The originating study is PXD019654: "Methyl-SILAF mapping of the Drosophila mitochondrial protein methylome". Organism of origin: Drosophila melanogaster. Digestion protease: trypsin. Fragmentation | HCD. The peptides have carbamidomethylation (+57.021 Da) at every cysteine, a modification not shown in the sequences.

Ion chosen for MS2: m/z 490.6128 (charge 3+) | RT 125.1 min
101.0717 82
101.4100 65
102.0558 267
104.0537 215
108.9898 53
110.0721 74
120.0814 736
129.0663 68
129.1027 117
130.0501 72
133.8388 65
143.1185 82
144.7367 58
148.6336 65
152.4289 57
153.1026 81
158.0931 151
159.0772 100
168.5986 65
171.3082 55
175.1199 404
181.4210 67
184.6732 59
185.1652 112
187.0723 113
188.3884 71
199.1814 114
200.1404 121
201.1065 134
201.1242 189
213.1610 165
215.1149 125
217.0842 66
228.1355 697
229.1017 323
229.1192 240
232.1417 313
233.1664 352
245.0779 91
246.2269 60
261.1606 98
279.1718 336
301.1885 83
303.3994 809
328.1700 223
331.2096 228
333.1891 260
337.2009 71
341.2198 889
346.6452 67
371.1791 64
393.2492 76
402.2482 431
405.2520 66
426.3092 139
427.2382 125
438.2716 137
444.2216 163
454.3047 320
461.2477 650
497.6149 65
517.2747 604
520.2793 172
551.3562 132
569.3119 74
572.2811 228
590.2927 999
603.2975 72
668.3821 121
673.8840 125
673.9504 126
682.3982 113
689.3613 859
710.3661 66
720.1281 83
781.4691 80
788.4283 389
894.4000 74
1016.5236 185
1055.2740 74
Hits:
- INLIPMVVEQTGR (very high, 99%)
Theoretical neutral mass: 1468.8072 Da
Mass error: +6.4 ppm
Matched intensity: 57%
Measured neutral mass: 1468.817 Da
Peak identities:
101.0717	Imm-Q
102.0558	Imm-E
104.0537	Imm-M
158.0931	y1-NH3
159.0772	internal-TG
175.1199	y1
200.1404	a2
201.1065	internal-PM-CO
201.1242	internal-VE-CO
215.1149	y2-NH3
228.1355	b2
229.1017	internal-PM
229.1192	internal-VE
232.1417	y2
328.1700	internal-PMV
333.1891	y3
341.2198	b3
426.3092	a4
427.2382	internal-PMVV
438.2716	internal-NLIP
444.2216	y4-NH3
454.3047	b4
461.2477	y4
551.3562	b5
572.2811	y5-H2O
590.2927	y5
682.3982	b6
689.3613	y6
781.4691	b7
788.4283	y7
1016.5236	y9